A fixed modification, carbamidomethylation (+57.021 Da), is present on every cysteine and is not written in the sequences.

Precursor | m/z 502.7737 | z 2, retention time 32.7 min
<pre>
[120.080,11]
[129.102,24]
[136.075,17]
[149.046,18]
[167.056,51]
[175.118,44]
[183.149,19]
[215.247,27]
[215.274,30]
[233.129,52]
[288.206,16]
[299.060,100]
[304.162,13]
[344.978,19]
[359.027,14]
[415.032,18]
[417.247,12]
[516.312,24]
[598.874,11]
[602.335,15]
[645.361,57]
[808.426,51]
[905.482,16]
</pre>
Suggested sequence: VPYEVLER
Chance of being right: 0.99
Monoisotopic mass: 1003.5338 Da; Backbone bonds with an ion: 7 of 7; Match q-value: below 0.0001; Source protein: GMP synthase [glutamine-hydrolyzing] (guaA, P9WMS7); Residues: 488-495; Measured neutral mass: 1003.533 Da; Residues the ladder does not order: none
Marked peaks: 136.075 [immonium Y]; 175.118 [y(1)]; 304.162 [y(2)]; 417.247 [y(3)]; 516.312 [y(4)]; 645.361 [y(5)]; 808.426 [y(6)]; 905.482 [y(7)]

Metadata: The sample originates from Mycobacterium tuberculosis. Experimental condition: material: cells; medium: Middlebrook 7H9 with OADC; extract: whole-cell lysate, in-gel trypsin digest. Peptides were generated by digestion with trypsin. The peptides were measured on Q Exactive.